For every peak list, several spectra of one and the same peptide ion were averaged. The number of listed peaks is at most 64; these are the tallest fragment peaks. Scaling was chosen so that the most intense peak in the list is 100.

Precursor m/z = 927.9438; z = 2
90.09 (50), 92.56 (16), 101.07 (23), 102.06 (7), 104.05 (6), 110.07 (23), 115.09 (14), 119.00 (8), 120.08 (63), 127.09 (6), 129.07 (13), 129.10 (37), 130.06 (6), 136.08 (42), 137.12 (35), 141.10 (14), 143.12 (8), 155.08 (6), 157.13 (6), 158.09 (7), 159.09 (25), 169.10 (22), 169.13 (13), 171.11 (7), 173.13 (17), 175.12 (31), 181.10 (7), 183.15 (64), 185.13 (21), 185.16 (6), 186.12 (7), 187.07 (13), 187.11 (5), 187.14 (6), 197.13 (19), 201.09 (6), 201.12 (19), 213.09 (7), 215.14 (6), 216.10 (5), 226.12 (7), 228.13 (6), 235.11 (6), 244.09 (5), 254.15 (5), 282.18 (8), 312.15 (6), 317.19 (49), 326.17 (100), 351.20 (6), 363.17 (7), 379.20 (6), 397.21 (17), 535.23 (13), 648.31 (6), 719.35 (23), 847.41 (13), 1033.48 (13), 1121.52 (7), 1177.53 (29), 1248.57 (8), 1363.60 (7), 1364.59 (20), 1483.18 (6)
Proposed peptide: Q[Gln->pyro-Glu]GIPLDAGSWQAICDAAR
Confidence: almost certain
Mods: cyclisation to pyroglutamate on Q1
Elemental formula: C80H123N23O26S
Intensity explained: 37%
Organism: Escherichia coli
Residues the ladder does not order: Q1-P4, G8-S9, C14-D15
Peak assignments:
101.07	immonium Q
158.09	y1-NH3
159.09	immonium W
175.12	y1
216.10	internal-AGS
244.09	internal-DAG
254.15	a3
317.19	y3
326.17	internal-PLD
351.20	a4
379.20	b4
397.21	internal-PLDA
535.23	y5
648.31	y6
719.35	y7
847.41	y8
1033.48	y9
1177.53	y11
1248.57	y12
1363.60	y13

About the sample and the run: Derived from Escherichia coli. These are HCD spectra.